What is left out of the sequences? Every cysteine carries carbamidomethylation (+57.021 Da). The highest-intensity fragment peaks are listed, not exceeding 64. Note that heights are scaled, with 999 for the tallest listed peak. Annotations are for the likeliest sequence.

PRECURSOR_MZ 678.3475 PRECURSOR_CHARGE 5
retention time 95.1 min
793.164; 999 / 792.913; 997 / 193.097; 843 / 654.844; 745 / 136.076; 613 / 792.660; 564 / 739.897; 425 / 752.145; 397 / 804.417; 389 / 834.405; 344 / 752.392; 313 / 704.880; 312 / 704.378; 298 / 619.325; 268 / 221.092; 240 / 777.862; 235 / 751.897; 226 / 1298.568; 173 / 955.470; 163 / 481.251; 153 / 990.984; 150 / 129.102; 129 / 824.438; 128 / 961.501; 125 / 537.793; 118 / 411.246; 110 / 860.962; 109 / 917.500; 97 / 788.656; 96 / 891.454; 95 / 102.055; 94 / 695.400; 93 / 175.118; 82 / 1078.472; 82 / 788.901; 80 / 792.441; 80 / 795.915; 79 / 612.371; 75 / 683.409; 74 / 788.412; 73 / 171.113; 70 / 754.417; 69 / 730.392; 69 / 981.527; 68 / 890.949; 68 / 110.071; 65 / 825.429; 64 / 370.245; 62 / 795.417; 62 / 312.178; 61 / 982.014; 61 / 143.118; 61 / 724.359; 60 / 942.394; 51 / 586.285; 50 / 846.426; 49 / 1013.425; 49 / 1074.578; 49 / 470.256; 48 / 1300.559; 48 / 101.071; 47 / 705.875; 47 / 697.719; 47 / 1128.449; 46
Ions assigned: 175.118 = y1 +R | 312.178 = y2 +H | 411.246 = y3 +V | 695.400 = y6 +NGI | 824.438 = y7 +E | 961.501 = y8 +H | 481.251 = y8++ | 1074.578 = y9 +L | 537.793 = y9++ | 619.325 = y10++ +Y | 654.844 = y11++ +A | 704.378 = y12++ +V | 739.897 = y13++ +A | 804.417 = y14++ +E | 860.962 = y15++ +L | 917.500 = y16++ +I | 981.527 = y17++ +Q | 792.441 = y21+++ | 221.092 = b2 +GY | 942.394 = b8 | 1013.425 = b9 +A | 1128.449 = b10 +D | 1298.568 = b12 +AV | 777.862 = b14++ +KQ | 834.405 = b15++ +I | 890.949 = b16++ +L | 955.470 = b17++ +E | 990.984 = b18++ +A | 795.417 = y14-H2O++ | 193.097 = a2 | 143.118 = int AV-CO | 171.113 = int AV | 370.245 = int KQI | 101.071 = Q immonium | 102.055 = E immonium | 110.071 = H immonium | 136.076 = Y immonium | 704.880 = y12++ iso1 | 795.915 = y14-H2O++ iso1 | 891.454 = b16++ iso1
Suggested sequence: GYYSERDAADAVKQILEAVAYLHENGIVHR [99%]
Modifications: none | Formula: C150H231N43O47 | Precursor error: +0.1 ppm | Cleavages seen: 20 of 29 | Protein: Calcium/calmodulin-dependent protein kinase type IV (CAMK4, Q16566) | Species: Homo sapiens | Measured neutral mass: 3386.701 Da

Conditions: The biological material was derived from Homo sapiens. Experimental condition: strain: Jurkat; extract: K-GG peptide immunoprecipitation; method: SILAC triple labelling (light/medium/heavy), basic reversed-phase fractionation; fraction: basic reversed-phase fraction 2. The peptides result from digestion with trypsin. The spectra were recorded with HCD fragmentation.